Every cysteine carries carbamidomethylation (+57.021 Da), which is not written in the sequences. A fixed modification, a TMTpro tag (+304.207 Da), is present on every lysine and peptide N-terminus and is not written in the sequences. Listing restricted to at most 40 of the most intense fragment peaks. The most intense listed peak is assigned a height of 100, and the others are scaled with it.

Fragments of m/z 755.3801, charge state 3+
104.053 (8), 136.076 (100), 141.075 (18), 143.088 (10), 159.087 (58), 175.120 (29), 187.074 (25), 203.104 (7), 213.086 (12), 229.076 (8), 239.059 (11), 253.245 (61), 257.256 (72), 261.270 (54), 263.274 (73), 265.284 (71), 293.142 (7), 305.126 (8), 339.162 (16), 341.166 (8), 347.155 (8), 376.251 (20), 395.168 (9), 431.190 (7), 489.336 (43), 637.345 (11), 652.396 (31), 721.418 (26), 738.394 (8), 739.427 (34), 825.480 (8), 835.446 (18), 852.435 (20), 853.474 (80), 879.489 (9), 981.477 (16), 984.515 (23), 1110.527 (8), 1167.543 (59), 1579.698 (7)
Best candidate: ALYSNMLGEENTYLWR (firm)
Mods: only the fixed ones | Formula: C96[13C]7H155N23[15N]2O30S | Calculated monoisotopic mass: 2263.1268 Da | Error: -3.7 ppm | Matched intensity: 48% | Cleavages seen: 13 of 15 | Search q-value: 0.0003
Fragment assignments: immonium Y (136.08) | b5 (853.47) | y9 (1167.54) | b2 (489.34) | b4 (739.43) | b3 (652.40) | y1 (175.12) | b4-H2O (721.42) | b6 (984.52) | y6 (852.44) | b1 (376.25) | y7 (981.48) | y4 (637.35) | immonium M (104.05) | y8 (1110.53) | y5 (738.39) | a5 (825.48)

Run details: The specimen is from Cricetulus griseus. Sample conditions: run type: fraction series; strain: CHO-K1 GS; material: cells; extract: tryptic peptides, high pH reversed-phase fraction; fraction: fraction 3. Peptides were produced with trypsin as the protease. The instrument in this experiment was timsTOF Pro.